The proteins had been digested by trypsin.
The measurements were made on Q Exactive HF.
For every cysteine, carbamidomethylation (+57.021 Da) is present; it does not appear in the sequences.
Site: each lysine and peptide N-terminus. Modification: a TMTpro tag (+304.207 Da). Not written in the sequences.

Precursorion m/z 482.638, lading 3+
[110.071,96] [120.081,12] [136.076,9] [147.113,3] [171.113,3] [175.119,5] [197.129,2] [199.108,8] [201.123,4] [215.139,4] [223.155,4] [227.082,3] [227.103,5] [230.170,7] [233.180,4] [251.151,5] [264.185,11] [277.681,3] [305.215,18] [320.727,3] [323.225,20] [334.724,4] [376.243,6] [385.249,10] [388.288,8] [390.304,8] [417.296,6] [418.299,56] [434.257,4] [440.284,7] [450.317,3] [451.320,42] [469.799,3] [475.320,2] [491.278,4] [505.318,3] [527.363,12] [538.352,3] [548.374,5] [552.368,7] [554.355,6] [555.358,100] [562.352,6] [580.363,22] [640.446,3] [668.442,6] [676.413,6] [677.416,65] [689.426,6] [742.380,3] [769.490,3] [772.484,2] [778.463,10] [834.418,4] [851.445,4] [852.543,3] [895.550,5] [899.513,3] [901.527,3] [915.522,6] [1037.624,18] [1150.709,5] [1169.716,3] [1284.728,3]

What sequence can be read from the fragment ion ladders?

Since the precursor at m/z 482.638 has charge 3+, its neutral mass is 1444.892 Da.

With water plus a proton (19.018) as the starting point, the y ladder from the C-terminus reads:
y1 451.320: +432.302 = K(+304.21)
y2 580.363: +129.043 = E
y3 677.416: +97.053 = P
y4 778.463: +101.047 = T
From: last y ion; to: whole peptide (MH+); difference: 667.44 = a gap, left open

b ions: N-terminus first, starting mass one proton (1.007):
b1 418.299: +417.292 = L/I with the terminal +304.21
b2 555.358: +137.059 = H
b3 668.442: +113.084 = L/I
b4 769.490: +101.048 = T
The gap from the last b ion to the whole peptide (MH+, less water) is 658.40, which corresponds to a gap, left open

This spectrum was matched to LHITPEK, which has a computed mass of 1444.890 Da. The mass differences alone cannot distinguish L from I.

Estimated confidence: high
Annotation: y1+ 451.320, y2+ 580.363, y3+ 677.416, y4+ 778.463, b1+ 418.299, b2+ 555.358, b3+ 668.442, b3++ 334.724, b4+ 769.490, b4++ 385.249, y2-H2O+ 562.352, b4-H2O++ 376.243, a1+ 390.304, a2+ 527.363, a3+ 640.446, internal TP-CO 171.113, internal IT-H2O 197.129, internal TP 199.108, internal IT 215.139, internal HI-CO 223.155, internal PE 227.103, internal HI 251.151, H immonium 110.071, tag ion 305.215